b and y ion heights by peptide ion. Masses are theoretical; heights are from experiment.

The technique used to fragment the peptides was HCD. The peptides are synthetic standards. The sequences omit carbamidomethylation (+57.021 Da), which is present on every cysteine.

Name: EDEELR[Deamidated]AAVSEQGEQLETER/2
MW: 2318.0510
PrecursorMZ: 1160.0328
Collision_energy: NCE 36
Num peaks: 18
175.119 210 y1
245.077 180 b2
304.162 50 y2
374.119 290 b3
405.209 190 y3
503.162 230 b4
534.252 150 y4
616.246 50 b5
647.336 120 y5
775.394 170 y6
904.437 30 y7
961.458 270 y8
1089.517 260 y9
1218.560 190 y10
1305.592 999 y11
1404.660 390 y12
1475.697 460 y13
1546.734 430 y14

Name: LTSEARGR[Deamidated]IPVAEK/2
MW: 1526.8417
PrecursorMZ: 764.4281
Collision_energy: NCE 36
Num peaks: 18
147.113 669 y1
215.139 190 b2
276.155 460 y2
347.193 989 y3
436.733 160 b8++
446.261 70 y4
493.275 40 b9++
541.801 90 b10++
543.314 999 y5
549.325 20 y10++
656.398 140 y6
658.352 120 b6
707.886 30 y13++
872.458 300 b8
985.543 899 b9
1181.664 310 b11
1252.701 170 b12
1381.743 110 b13

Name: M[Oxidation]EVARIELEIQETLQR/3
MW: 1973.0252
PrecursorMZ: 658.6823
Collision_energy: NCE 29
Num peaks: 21
175.119 80 y1
277.085 230 b2
303.178 130 y2
376.154 70 b3
387.709 150 y6++
416.262 150 y3
423.213 300 b7++
444.251 180 y7++
479.755 160 b8++
517.309 360 y4
544.276 689 b9++
646.352 819 y5
774.410 999 y6
799.947 310 y13++
845.419 260 b7
849.481 330 y14++
887.495 390 y7
958.503 210 b8
1016.537 90 y8
1087.545 779 b9
1200.629 200 b10

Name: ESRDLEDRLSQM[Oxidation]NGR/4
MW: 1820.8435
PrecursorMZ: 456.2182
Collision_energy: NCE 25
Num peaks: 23
175.119 80 y1
232.140 430 y2
247.113 130 y4++
311.142 40 y5++
346.183 999 y3
354.658 10 y6++
365.672 10 b6++
488.210 80 b4
489.251 80 y8++
492.896 40 b12+++
493.219 559 y4
501.236 50 b8++
535.930 50 y13+++
546.764 709 y9++
557.778 90 b9++
564.941 250 y14+++
601.294 539 b5
611.286 450 y10++
621.277 20 y5
665.323 490 b11++
667.828 30 y11++
730.337 90 b6
738.841 80 b12++